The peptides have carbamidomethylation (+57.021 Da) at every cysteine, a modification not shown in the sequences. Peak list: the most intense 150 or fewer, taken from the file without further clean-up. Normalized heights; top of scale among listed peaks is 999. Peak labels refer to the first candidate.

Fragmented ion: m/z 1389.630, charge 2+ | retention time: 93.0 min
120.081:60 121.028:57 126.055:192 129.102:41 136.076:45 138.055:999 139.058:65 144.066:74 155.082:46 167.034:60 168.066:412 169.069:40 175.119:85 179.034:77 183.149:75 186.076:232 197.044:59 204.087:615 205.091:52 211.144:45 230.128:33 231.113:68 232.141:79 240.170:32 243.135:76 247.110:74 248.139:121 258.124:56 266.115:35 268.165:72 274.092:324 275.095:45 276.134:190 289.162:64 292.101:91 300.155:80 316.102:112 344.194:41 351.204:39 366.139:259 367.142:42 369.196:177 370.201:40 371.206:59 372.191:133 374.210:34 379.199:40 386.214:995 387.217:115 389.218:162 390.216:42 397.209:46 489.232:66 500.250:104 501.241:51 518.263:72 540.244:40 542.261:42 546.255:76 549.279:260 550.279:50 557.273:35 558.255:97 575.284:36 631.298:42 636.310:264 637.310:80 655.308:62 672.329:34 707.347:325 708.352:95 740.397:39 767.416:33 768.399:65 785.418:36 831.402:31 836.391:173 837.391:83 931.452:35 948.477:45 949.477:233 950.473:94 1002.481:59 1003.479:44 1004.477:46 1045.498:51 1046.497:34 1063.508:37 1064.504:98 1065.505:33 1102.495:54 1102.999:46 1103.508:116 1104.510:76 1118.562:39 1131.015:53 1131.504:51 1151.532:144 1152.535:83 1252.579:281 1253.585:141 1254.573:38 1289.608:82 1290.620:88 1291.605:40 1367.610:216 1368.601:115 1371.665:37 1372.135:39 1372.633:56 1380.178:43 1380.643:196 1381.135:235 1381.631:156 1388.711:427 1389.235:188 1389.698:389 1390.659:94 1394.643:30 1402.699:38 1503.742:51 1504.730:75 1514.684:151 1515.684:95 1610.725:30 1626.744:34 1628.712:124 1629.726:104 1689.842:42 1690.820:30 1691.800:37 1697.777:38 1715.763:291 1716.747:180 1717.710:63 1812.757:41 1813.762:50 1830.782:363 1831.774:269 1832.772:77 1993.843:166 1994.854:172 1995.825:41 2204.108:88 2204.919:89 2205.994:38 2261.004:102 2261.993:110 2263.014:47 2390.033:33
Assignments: {"386.214": "y4", "1830.782": "y17", "707.347": "y7", "1715.763": "y16", "1252.579": "y12", "1831.774": "y17 13C", "636.310": "y6", "549.279": "y5", "1381.135": "precursor-H2O^2 13C", "949.477": "y9", "1367.610": "y13", "1380.643": "precursor-H2O^2", "276.134": "b2", "836.391": "y8", "1994.854": "y18 13C", "1993.843": "y18", "389.218": "b3", "1381.631": "precursor-H2O^2 13C2", "1514.684": "y14", "1151.532": "y11", "1253.585": "y12 13C", "372.191": "b3-NH3", "1628.712": "y15", "248.139": "a2", "1103.508": "y20^2 13C2", "387.217": "y4 13C", "2261.993": "y21 13C", "500.250": "b4-H2O", "1629.726": "y15 13C", "2261.004": "y21", "1064.504": "y10", "558.255": "b5-NH3", "1515.684": "y14 13C", "708.352": "y7 13C", "950.473": "y9 13C", "175.119": "y1", "837.391": "y8 13C", "1152.535": "y11 13C", "300.155": "int. LEG", "637.310": "y6 13C", "232.141": "y2", "1832.772": "y17 13C2", "243.135": "int. LE", "183.149": "int. PL-CO", "518.263": "b4", "268.165": "int. GPL", "489.232": "int. PLYD", "768.399": "b7-NH3", "289.162": "y3", "655.308": "b6-NH3", "120.081": "imm. F", "371.206": "b3-H2O", "258.124": "b2-H2O", "1102.495": "y20^2", "1131.015": "y21^2", "501.241": "b4-NH3", "1045.498": "b9-H2O", "1813.762": "y17-NH3", "550.279": "y5 13C", "2263.014": "y21 13C2", "1102.999": "y20^2 13C", "397.209": "int. LEGP", "155.082": "int. GP", "948.477": "b8", "211.144": "int. PL", "136.076": "imm. Y", "1812.757": "b16-NH3", "1063.508": "b9", "785.418": "b7", "575.284": "b5", "557.273": "b5-H2O", "931.452": "b8-NH3", "374.210": "int. PLY", "672.329": "b6", "1046.497": "b9-H2O 13C", "1065.505": "y10 13C", "767.416": "b7-H2O", "2390.033": "y22", "1394.643": "b12-NH3"}
Possible identities:
1) QFLEGPLYDSNFDTSDLEASYPGGR, near certain
Mods: none
Theoretical neutral mass: 2777.2457 Da
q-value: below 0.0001
From protein: Sushi domain-containing protein (A0A8C4NNZ1)
Residues: 29-53
Species: Dicentrarchus labrax
Neutral mass: 2777.245 Da
Order taken from the database: Q1-F2

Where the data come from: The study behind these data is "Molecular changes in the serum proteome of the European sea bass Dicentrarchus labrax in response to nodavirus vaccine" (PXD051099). This sample is of Dicentrarchus labrax origin. Conditions of this sample: material: blood serum. The protein sample was treated with trypsin for digestion. Instrument = Orbitrap Exploris 480.